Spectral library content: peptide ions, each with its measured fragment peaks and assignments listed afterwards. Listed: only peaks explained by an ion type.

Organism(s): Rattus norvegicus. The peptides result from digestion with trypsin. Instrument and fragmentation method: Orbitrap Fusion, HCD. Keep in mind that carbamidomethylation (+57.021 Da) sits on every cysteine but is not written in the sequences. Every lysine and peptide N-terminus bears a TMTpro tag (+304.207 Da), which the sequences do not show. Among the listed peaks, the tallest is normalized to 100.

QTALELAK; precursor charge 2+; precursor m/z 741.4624
m=451.32 i=100 = y1
m=433.27 i=82 = b1
m=847.49 i=77 = b5
m=605.36 i=53 = b3
m=305.21 i=46 = tag ion
m=522.36 i=45 = y2
m=718.44 i=45 = b4
m=635.44 i=41 = y3
m=960.57 i=36 = b6
m=1031.61 i=32 = b7
m=534.32 i=25 = b2
m=764.49 i=21 = y4
m=405.28 i=19 = a1
m=1049.65 i=16 = y7
m=948.61 i=12 = y6
m=877.57 i=11 = y5
m=819.49 i=11 = a5
m=732.46 i=9 = p-H2O++
m=587.35 i=8 = b3-H2O
m=690.45 i=7 = a4
How sure: 0.99

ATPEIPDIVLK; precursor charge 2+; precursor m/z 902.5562
m=477.30 i=100 = b2
m=376.25 i=91 = b1
m=703.39 i=85 = b4
m=451.32 i=81 = y1
m=988.64 i=80 = y6
m=816.48 i=64 = b5
m=564.40 i=60 = y2
m=663.47 i=31 = y3
m=305.21 i=29 = tag ion
m=788.48 i=25 = a5
m=776.56 i=24 = y4
m=1028.56 i=23 = b7
m=348.26 i=22 = a1
m=326.17 i=21 = internal IPD
m=227.10 i=17 = internal PE
m=1327.81 i=17 = y9
m=213.09 i=15 = internal PD
m=425.24 i=15 = internal PDIV
m=449.30 i=14 = a2
m=675.40 i=13 = a4
m=340.19 i=11 = internal PEI
m=328.15 i=10 = internal TPE
m=1141.64 i=9 = b8
m=1240.71 i=9 = b9
m=459.29 i=7 = b2-H2O
m=538.32 i=7 = internal PDIVL
m=1101.72 i=7 = y7
m=199.11 i=5 = internal TP
m=433.31 i=5 = y1-H2O
m=552.27 i=5 = internal PEIPD
m=1428.86 i=4 = y10
m=665.35 i=4 = internal PEIPDI
m=1353.79 i=4 = b10
m=970.62 i=4 = y6-H2O
m=441.23 i=4 = internal TPEI
m=685.38 i=3 = b4-H2O
m=1010.55 i=3 = b7-H2O
How sure: 0.99

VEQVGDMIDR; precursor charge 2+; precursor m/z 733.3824
m=175.12 i=100 = y1
m=534.27 i=99 = y4
m=932.50 i=32 = b6
m=661.38 i=29 = b3
m=404.28 i=28 = b1
m=305.21 i=23 = tag ion
m=533.33 i=18 = b2
m=1062.49 i=17 = y9
m=376.29 i=15 = a1
m=273.12 i=13 = y2-NH3
m=933.45 i=10 = y8
m=760.45 i=9 = b4
m=706.32 i=9 = y6
m=158.09 i=8 = y1-NH3
m=805.39 i=7 = y7
m=258.11 i=6 = internal EQ
m=633.39 i=6 = a3
m=1063.54 i=6 = b7
m=290.15 i=6 = y2
m=517.24 i=5 = y4-NH3
m=272.12 i=5 = internal VGD
m=403.23 i=4 = y3
m=360.16 i=4 = internal DMI
m=632.27 i=4 = y5-NH3
m=240.10 i=4 = internal EQ-H2O
m=357.18 i=4 = internal EQV
m=916.42 i=4 = y8-NH3
m=386.20 i=3 = y3-NH3
How sure: 0.99

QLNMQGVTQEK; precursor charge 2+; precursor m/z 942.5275
m=433.27 i=100 = b1
m=451.32 i=59 = y1
m=660.40 i=53 = b3
m=809.47 i=46 = y4
m=305.21 i=41 = tag ion
m=546.36 i=38 = b2
m=976.52 i=36 = b6
m=919.50 i=36 = b5
m=580.36 i=35 = y2
m=791.44 i=31 = b4
m=965.56 i=30 = y6
m=1075.59 i=26 = b7
m=405.28 i=25 = a1
m=708.42 i=25 = y3
m=1093.62 i=14 = y7
m=934.02 i=14 = p-NH3++
m=518.36 i=12 = a2
m=1451.78 i=11 = y10
m=1224.66 i=11 = y8
m=763.45 i=11 = a4
m=1176.63 i=11 = b8
m=1047.59 i=11 = a7
m=1304.69 i=9 = b9
m=908.54 i=8 = y5
m=632.40 i=8 = a3
m=891.50 i=8 = y5-NH3
m=562.35 i=8 = y2-H2O
m=1433.74 i=6 = b10
m=691.39 i=5 = y3-NH3
m=1158.62 i=5 = b8-H2O
m=1339.70 i=5 = y9 13C
m=1338.71 i=4 = y9
m=933.52 i=4 = p-H2O++
m=947.55 i=4 = y6-H2O
m=959.49 i=4 = b6-NH3
m=690.41 i=4 = y3-H2O
m=258.14 i=3 = internal GVT
How sure: 0.99

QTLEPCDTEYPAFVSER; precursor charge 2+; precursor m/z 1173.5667
m=776.45 i=100 = b4
m=433.27 i=95 = b1
m=534.32 i=72 = b2
m=647.40 i=52 = b3
m=805.42 i=49 = y7
m=175.12 i=47 = y1
m=1198.57 i=42 = y10
m=305.21 i=35 = tag ion
m=968.48 i=34 = y8
m=316.17 i=25 = internal PAF
m=1570.68 i=25 = y13
m=405.28 i=23 = a1
m=748.45 i=18 = a4
m=373.12 i=16 = internal PCD
m=629.39 i=14 = b3-H2O
m=619.41 i=14 = a3
m=506.33 i=13 = a2
m=169.10 i=13 = internal PA
m=603.21 i=12 = internal PCDTE
m=788.39 i=11 = y7-NH3
m=391.19 i=11 = y3
m=490.26 i=10 = y4
m=1165.05 i=9 = p-NH3++
m=637.33 i=9 = y5
m=258.09 i=9 = internal PC
m=1148.55 i=8 = b7
m=766.27 i=8 = internal PCDTEY
m=136.08 i=7 = imm. Y
m=158.09 i=7 = y1-NH3
m=474.16 i=7 = internal PCDT
m=516.31 i=7 = b2-H2O
m=1541.71 i=7 = b10
m=304.16 i=7 = y2
m=374.17 i=6 = y3-NH3
How sure: 0.99

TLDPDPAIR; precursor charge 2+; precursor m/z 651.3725
m=456.29 i=100 = y4
m=634.37 i=22 = b3
m=668.37 i=19 = y6
m=175.12 i=12 = y1
m=846.45 i=12 = b5
m=439.27 i=8 = y4-NH3
m=406.26 i=6 = b1
m=169.10 i=4 = internal PA
m=271.18 i=4 = y2-NH3
m=519.35 i=3 = b2
m=282.18 i=3 = internal PAI
m=305.21 i=2 = tag ion
m=213.09 i=1 = internal DP
m=381.18 i=1 = internal PDPA
m=438.28 i=1 = y4-H2O
m=342.21 i=1 = y3-NH3
m=158.09 i=1 = y1-NH3
m=141.10 i=1 = internal PA-CO
m=288.20 i=1 = y2
How sure: 0.99